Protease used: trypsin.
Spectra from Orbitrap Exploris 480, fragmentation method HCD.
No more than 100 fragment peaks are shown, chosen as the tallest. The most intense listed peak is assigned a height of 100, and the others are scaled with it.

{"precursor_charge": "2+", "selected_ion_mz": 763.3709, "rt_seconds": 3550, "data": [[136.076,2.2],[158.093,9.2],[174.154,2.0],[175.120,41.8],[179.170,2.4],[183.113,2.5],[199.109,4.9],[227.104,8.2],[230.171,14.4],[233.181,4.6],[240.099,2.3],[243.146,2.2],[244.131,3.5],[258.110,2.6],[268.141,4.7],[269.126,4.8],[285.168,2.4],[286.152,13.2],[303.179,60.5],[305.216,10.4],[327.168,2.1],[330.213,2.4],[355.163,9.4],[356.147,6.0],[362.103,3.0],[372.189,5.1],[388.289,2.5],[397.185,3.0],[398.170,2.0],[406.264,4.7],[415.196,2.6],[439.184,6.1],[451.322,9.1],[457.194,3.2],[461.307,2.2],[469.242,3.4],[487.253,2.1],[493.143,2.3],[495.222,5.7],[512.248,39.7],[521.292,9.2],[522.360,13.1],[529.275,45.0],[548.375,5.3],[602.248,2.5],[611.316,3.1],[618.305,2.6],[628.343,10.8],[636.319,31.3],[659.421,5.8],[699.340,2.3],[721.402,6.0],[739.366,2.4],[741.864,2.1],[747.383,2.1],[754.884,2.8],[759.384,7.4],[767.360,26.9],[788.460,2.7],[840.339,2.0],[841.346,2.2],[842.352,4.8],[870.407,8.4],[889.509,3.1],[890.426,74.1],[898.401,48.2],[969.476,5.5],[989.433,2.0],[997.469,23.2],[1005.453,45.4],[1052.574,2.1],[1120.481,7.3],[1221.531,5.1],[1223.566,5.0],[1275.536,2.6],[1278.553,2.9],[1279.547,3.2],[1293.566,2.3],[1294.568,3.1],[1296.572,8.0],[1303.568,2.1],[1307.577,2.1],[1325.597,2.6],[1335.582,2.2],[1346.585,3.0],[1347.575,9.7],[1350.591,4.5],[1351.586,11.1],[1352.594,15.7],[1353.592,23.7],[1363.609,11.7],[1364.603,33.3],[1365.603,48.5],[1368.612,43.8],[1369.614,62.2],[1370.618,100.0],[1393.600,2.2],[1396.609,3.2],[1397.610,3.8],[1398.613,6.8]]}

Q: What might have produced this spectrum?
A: (tmtpro)-TDDMMVPEQR
Probability correct: 99%

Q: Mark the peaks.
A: y1 175.120 | y2 303.179 | y4 529.275 | y5 628.343 | y6 759.384 | y7 890.426 | y8 1005.453 | y9 1120.481 | b1 406.264 | b2 521.292 | b3 636.319 | b4 767.360 | b5 898.401 | b6 997.469 | b8 1223.566 | y1-NH3 158.093 | y2-H2O 285.168 | y2-NH3 286.152 | y3-NH3 415.196 | y4-NH3 512.248 | y5-NH3 611.316 | b3-H2O 618.305 | a4 739.366 | a5 870.407 | a6 969.476 | int PE-CO 199.109 | int PE 227.104 | int EQ-H2O 240.099 | int EQ 258.110 | int PEQ 355.163 | int DDM 362.103 | int DDMM 493.143 | whole tag 305.216

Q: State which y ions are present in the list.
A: y1, y2, y4, y5, y6, y7, y8 and y9.